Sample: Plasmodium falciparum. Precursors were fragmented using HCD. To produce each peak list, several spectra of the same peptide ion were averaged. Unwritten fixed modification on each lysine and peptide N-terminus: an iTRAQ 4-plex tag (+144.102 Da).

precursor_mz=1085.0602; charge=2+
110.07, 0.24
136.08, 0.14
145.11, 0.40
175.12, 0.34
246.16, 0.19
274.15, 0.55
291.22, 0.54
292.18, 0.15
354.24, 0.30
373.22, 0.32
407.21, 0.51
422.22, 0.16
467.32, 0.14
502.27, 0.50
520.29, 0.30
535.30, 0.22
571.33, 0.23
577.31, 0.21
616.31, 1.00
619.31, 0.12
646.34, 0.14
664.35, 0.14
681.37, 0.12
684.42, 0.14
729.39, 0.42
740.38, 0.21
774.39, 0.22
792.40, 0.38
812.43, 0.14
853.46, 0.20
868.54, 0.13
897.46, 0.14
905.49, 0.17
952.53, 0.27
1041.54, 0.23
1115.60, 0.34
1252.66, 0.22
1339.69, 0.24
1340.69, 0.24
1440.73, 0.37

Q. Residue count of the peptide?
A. The peptide is 17 residues long.

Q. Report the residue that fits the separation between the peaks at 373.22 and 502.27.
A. Here the gap is 129.05, a match for glutamate (E) with its residue mass of 129.04.

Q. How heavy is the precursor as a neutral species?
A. A neutral mass of 2168.106 Da follows from (m/z − 1.00728) × 2.

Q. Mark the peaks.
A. y1 175.12, y6 740.38, y7 853.46, y8 952.53, y9 1115.60, y10 1252.66, y11 1339.69, y12 1440.73, b1 274.15, b2 373.22, b3 502.27, b4 616.31, b5 729.39, b6-H2O 812.43, a1 246.16, imm H 110.07, imm Y 136.08, cleaved tag 145.11, y11 isotope 1340.69

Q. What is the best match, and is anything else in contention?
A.
  EVENITSHYVITMGLYR (0.99)